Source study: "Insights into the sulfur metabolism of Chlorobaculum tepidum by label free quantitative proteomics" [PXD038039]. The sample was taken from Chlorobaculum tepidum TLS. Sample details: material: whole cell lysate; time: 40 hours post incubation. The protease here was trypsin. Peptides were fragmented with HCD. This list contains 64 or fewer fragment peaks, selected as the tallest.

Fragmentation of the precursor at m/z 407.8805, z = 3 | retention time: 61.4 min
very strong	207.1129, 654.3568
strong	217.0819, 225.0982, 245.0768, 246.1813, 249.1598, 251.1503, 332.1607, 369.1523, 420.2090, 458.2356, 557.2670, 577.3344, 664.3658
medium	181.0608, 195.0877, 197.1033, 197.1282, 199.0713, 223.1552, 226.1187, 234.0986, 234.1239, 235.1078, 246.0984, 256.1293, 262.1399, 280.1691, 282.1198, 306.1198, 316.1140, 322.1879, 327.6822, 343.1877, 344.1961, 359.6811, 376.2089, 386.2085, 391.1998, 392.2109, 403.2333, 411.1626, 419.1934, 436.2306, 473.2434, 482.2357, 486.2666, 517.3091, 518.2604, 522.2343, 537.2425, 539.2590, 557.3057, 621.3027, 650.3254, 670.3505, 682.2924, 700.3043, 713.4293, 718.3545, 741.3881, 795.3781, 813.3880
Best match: YLGSHSPAYVK
Reliability: 99%
Chemical formula: C57H84N14O16 | Share of listed intensity explained: 15% | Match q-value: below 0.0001 | Measured neutral mass: 1220.620 Da
Matched peaks:
246.1813,y2+
249.1598,a2+
473.2434,y9++
577.3344,y5+
664.3658,y6+
795.3781,b8-H2O+
813.3880,b8+